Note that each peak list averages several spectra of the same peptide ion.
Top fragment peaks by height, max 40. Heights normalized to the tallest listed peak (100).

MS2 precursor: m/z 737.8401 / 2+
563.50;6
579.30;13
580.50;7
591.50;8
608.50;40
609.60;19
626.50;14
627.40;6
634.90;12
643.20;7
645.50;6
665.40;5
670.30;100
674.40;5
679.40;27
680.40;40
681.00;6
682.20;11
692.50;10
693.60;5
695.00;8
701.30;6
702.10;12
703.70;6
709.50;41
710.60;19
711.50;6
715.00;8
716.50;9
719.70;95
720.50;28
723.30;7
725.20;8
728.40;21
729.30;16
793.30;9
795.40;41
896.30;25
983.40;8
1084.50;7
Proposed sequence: M(ox)NYQEITSTTTAV
ID confidence: 90%
Modified residues: oxidation on M1 | Protein match: Large ribosomal subunit protein uL16m (mrpl16, Q9Y822) | Position in protein: 203-215 | Protein's organism: Schizosaccharomyces pombe
Fragment matches: 795.40 b6 | 680.40 y7 | 896.30 b7 | 579.30 y6 | 682.20 b5 | 793.30 y8 | 983.40 b8 | 1084.50 b9 | 665.40 b5-NH3

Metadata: The sample derives from Schizosaccharomyces pombe. How were the ions fragmented? By CID. Fragment m/z values are accurate only to about 0.5.